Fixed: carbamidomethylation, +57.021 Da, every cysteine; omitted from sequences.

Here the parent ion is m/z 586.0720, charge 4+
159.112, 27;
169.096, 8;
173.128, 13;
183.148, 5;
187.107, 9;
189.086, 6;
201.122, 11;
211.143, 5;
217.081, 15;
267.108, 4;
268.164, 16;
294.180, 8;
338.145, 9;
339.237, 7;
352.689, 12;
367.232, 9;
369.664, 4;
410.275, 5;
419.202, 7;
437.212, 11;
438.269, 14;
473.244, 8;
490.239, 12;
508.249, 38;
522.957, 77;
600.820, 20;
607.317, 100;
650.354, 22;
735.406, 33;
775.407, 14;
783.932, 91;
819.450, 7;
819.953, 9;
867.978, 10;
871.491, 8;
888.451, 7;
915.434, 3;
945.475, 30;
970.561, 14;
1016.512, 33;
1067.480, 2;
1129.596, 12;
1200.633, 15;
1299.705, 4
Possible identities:
#1 EHAVAVPAPGLVAIAGGKYTTYR (near certain, 98%)
PTMs: none
Chemical formula: C107H169N29O30
Share of listed intensity explained: 82%
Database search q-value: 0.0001
Protein match: Glycerol-3-phosphate dehydrogenase (MSMEG_1736, A0QT70)
Species: Mycolicibacterium smegmatis
Measured neutral mass: 2340.259 Da
Order not shown by the fragments: E1-H2, G10-L11, G17-R23
Peak identities:
169.096	PA internal
267.108	b2
268.164	AVP internal
338.145	b3
352.689	b7²⁺
367.232	VAVP internal
419.202	b4-H2O
437.212	b4
438.269	PGLVA internal
473.244	y8²⁺
490.239	b5-H2O
508.249	b5
522.957	y15³⁺
600.820	y11²⁺
607.317	b6
650.354	y12²⁺
735.406	y14²⁺
775.407	b8
783.932	y15²⁺
819.450	y16²⁺
819.953	y16²⁺ isotope
867.978	y17²⁺
888.451	y7
945.475	y8
1016.512	y9
1129.596	y10
1200.633	y11
1299.705	y12

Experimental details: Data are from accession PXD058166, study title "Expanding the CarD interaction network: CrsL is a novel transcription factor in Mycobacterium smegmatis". Sample from Mycolicibacterium smegmatis. The sample: material: cells; genotype: ApeB-FLAG; treatment: anhydrotetracycline induction; dose: 10 ng/mL anhydrotetracycline; time: stationary phase (24 h); medium: Middlebrook 7H9 with 0.2% glycerol and 0.05% Tween 80; extract: anti-FLAG immunoprecipitation eluate. Peptides were produced with trypsin as the protease. MS/MS on Orbitrap Fusion Lumos, fragmentation by HCD.